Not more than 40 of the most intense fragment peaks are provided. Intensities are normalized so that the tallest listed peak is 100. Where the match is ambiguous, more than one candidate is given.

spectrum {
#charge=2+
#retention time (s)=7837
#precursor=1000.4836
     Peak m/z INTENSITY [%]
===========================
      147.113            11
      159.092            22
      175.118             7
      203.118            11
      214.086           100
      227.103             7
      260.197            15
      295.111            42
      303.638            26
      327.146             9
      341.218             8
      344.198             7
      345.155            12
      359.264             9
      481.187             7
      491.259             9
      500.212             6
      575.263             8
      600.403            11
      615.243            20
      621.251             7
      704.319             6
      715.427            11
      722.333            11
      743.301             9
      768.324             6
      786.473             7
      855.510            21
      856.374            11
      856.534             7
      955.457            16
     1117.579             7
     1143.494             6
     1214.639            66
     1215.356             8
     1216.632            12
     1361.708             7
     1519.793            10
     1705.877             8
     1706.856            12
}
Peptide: no confident match
Precursor neutral mass: 1998.953 Da

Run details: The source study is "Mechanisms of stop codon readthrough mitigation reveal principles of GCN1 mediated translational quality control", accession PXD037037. Species listed for the study: Caenorhabditis elegans and Homo sapiens. The protein sample was treated with trypsin for digestion. Precursors were fragmented using HCD; instrument: Q Exactive HF.